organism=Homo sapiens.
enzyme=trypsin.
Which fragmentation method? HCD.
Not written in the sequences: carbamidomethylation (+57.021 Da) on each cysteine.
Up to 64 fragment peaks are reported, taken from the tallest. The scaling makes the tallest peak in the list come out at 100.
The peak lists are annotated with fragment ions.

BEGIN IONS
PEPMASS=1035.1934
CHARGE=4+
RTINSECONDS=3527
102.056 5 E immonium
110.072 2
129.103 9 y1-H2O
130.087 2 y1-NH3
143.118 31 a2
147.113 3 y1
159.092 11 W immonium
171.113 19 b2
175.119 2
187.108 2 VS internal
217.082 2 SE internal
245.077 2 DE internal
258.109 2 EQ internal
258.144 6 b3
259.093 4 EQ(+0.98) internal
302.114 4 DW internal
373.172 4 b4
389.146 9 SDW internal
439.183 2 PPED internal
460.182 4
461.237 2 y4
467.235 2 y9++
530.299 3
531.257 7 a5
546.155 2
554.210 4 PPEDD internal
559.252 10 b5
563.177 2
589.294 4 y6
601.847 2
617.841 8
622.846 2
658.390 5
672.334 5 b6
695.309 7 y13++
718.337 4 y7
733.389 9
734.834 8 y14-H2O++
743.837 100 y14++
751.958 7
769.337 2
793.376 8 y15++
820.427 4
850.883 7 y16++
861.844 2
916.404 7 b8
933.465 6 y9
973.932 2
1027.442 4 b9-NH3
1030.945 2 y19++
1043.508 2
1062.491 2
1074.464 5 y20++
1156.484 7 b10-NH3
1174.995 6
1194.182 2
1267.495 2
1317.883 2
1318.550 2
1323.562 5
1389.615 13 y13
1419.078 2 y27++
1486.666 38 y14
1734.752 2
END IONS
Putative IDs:
1. AVSDWIDEQEKGSSEQ(+0.98)AESDNMDVPPEDDSKEGAGEQK: 0.40
2. AVSDWIDEQEKGSSEQAESDN(+0.98)MDVPPEDDSKEGAGEQK: 0.35
3. AVSDWIDEQ(+0.98)EKGSSEQAESDNMDVPPEDDSKEGAGEQK: 0.10
The doubt is over which residue is modified.
Source protein: Interleukin enhancer-binding factor 3 (ILF3, Q12906)